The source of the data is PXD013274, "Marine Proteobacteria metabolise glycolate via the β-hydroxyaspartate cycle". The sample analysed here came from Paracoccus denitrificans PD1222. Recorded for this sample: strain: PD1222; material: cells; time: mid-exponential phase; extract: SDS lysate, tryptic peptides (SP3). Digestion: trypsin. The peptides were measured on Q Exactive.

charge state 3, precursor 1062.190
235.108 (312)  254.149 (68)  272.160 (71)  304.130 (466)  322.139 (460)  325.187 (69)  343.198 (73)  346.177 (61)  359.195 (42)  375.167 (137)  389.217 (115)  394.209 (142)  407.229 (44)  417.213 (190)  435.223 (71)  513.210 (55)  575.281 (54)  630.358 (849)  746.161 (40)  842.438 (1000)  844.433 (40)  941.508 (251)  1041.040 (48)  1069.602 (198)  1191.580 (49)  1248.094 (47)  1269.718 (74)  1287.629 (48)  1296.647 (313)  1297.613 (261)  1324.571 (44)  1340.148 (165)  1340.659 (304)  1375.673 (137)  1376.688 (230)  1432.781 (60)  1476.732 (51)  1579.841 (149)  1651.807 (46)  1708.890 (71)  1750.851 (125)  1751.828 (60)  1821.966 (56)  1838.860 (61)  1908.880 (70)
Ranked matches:
1. AYSIASPNWDEELEFYSIKVPDGPLTSR: 0.99
Modifications: none | Molecular formula: C145H214N34O47 | Calculated monoisotopic mass: 3183.5401 Da | Share of listed intensity explained: 81% | Backbone bonds with an ion: 15 of 27 | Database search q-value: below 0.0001 | Species: Paracoccus denitrificans | Order taken from the database: A1-Y2, N8-E12, S17-I18, P21-D22, G23-R28
Peaks accounted for: {"235.108": "b2", "254.149": "internal-SIA-H2O", "272.160": "internal-SIA", "304.130": "b3-H2O", "322.139": "b3", "346.177": "y3-NH3", "359.195": "internal-SIAS", "407.229": "a4", "417.213": "b4-H2O", "435.223": "b4", "513.210": "internal-PNWD", "575.281": "b6-H2O", "630.358": "y6", "842.438": "y8", "941.508": "y9", "1069.602": "y10", "1248.094": "y21++", "1269.718": "y12", "1287.629": "y22-H2O++", "1296.647": "y22++", "1297.613": "b23-H2O++", "1340.148": "y23++", "1340.659": "y23++ iso1", "1375.673": "y24++", "1432.781": "y13", "1579.841": "y14", "1708.890": "y15", "1821.966": "y16"}